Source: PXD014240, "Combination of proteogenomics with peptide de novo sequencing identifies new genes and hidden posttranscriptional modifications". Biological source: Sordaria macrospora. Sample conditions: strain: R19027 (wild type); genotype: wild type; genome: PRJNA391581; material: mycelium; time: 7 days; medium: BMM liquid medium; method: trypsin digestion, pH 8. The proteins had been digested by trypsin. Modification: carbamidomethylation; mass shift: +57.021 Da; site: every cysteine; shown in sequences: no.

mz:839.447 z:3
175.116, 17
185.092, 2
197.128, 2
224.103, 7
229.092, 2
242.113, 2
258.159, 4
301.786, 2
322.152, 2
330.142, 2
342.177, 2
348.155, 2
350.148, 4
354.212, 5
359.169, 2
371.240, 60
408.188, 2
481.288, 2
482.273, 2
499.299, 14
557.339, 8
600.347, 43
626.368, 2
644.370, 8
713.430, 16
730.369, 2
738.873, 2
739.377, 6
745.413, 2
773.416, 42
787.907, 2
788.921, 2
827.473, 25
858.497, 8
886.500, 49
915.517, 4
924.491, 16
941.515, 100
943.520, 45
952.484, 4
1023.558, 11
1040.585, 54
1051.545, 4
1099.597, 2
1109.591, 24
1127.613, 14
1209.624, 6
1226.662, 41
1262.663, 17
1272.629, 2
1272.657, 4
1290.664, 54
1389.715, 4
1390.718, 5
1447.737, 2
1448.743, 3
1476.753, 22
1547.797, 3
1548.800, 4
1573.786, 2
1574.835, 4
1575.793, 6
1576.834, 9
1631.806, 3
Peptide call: RLSSLSELGPSYWVNNLTQPVR, probability 0.99
PTMs: none | Formula: C112H178N32O34 | Theoretical neutral mass: 2515.3183 Da | Bond coverage: 16 of 21 | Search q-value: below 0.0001 | Protein: Polyketide synthase protein (SMACR_07685, A0A8S8ZY07) | Position in protein: 805-826 | Species: Sordaria macrospora | Observed mass: 2515.319 Da
Fragment ions:
  175.116 y1
  185.092 PS internal
  197.128 PV internal
  224.103 GPS-H2O internal
  229.092 NN internal
  242.113 GPS internal
  322.152 YW-CO internal
  330.142 PSY-H2O internal
  342.177 NNL internal
  348.155 PSY internal
  350.148 YW internal
  354.212 y3-NH3
  371.240 y3
  481.288 y4-H2O
  482.273 y4-NH3
  499.299 y4
  557.339 b5
  600.347 y5
  626.368 b6-H2O
  644.370 b6
  713.430 y6
  730.369 b13-NH3++
  738.873 b13++
  773.416 b7
  827.473 y7
  886.500 b8
  924.491 y8-NH3
  941.515 y8
  943.520 b9
  1023.558 b10-NH3
  1040.585 b10
  1109.591 b11-H2O
  1127.613 b11
  1209.624 y10-NH3
  1226.662 y10
  1272.657 b12-H2O
  1290.664 b12
  1389.715 y11
  1390.718 y11 13C
  1448.743 a13
  1476.753 b13
  1573.786 y13
  1575.793 b14